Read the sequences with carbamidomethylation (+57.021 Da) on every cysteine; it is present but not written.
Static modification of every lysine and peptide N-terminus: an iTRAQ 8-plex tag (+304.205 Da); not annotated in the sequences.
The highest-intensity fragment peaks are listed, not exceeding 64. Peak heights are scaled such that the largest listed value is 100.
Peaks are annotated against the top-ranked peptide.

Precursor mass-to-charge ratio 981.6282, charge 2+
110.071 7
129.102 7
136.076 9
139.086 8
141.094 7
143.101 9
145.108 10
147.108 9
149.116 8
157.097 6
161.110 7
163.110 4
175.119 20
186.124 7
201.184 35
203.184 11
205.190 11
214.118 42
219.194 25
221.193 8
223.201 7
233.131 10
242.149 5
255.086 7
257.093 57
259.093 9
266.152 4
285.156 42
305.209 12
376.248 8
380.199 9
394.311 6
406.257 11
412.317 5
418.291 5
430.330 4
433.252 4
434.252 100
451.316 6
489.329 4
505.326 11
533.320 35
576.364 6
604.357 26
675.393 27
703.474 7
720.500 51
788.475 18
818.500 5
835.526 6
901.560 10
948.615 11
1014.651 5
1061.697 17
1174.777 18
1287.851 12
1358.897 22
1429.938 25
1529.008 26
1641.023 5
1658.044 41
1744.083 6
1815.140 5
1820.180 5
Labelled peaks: 175.119 -> y1; 242.149 -> internal VAA; 305.209 -> whole tag; 406.257 -> a1; 434.252 -> b1; 505.326 -> a2; 533.320 -> b2; 576.364 -> a3; 604.357 -> b3; 675.393 -> b4; 703.474 -> y3-NH3; 720.500 -> y3; 788.475 -> b5; 818.500 -> y4-NH3; 835.526 -> y4; 901.560 -> b6; 948.615 -> y5; 1014.651 -> b7; 1061.697 -> y6; 1174.777 -> y7; 1287.851 -> y8; 1358.897 -> y9; 1429.938 -> y10; 1529.008 -> y11; 1658.044 -> b10-NH3
Top hit: EVAALLLIDKLR
Assignment confidence: 99%
Mods: only the fixed ones; Formula: C76[13C]14H160N22[15N]2O23; Theoretical neutral mass: 1961.2499 Da; Precursor error: -4.1 ppm; Intensity explained: 55%; From protein: Rubisco expression protein (cbbX, A0A6B9XT36); Organism: Phaeodactylum tricornutum; Order not fixed by the main ion series: K10-L11

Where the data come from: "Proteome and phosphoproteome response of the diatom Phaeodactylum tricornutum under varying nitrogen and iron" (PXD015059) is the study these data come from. The material is from Phaeodactylum tricornutum. The sample: material: cells. Peptides were generated by digestion with trypsin. Data were collected on LTQ Orbitrap Velos.